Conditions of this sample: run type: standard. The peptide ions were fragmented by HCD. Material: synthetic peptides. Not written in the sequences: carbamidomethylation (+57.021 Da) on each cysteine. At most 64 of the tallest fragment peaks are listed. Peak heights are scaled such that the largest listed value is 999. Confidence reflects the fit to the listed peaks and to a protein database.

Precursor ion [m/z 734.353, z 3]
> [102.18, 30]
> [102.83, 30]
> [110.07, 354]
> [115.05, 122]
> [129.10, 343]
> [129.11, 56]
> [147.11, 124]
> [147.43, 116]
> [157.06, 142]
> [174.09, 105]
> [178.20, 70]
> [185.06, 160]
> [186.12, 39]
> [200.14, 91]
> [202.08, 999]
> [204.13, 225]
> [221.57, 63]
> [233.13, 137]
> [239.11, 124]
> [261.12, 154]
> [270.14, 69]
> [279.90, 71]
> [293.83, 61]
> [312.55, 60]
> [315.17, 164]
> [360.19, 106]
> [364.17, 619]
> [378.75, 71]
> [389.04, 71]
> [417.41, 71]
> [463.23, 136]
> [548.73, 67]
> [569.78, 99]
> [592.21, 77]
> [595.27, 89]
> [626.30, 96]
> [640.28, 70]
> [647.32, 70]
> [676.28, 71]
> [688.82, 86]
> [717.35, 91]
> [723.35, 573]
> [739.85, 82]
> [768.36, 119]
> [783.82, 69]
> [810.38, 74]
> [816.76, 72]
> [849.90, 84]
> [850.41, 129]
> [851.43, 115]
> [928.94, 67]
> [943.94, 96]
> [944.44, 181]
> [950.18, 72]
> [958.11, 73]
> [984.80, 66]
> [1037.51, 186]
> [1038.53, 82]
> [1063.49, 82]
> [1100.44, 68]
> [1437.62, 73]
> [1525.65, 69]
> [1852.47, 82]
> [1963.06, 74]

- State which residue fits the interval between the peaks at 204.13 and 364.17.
  The distance between the peaks is 160.04, which fits the residue mass of cysteine (C) with carbamidomethylation, 160.03.

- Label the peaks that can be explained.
  110.07  immonium H
129.10  y1-H2O
147.11  y1
174.09  a2
185.06  b2-NH3
186.12  y2-H2O
202.08  b2
204.13  y2
233.13  int PY-CO
239.11  int TH
261.12  int PY
315.17  b3
360.19  int PYV
364.17  y3
463.23  y4
569.78  y10++
626.30  y5
717.35  y13++
723.35  y6
739.85  b14++
768.36  b7
849.90  y15++
851.43  y7
943.94  y17++
944.44  y17++ iso1
1037.51  y9
1063.49  b10

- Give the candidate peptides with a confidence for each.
  SNLSTHQGTHTGEKPYVCGK
Reliability: near certain

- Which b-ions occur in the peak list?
  b2, b3, b7, b10 and b14.

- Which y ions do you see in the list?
  y1, y2, y3, y4, y5, y6, y7, y9, y10, y13, y15 and y17.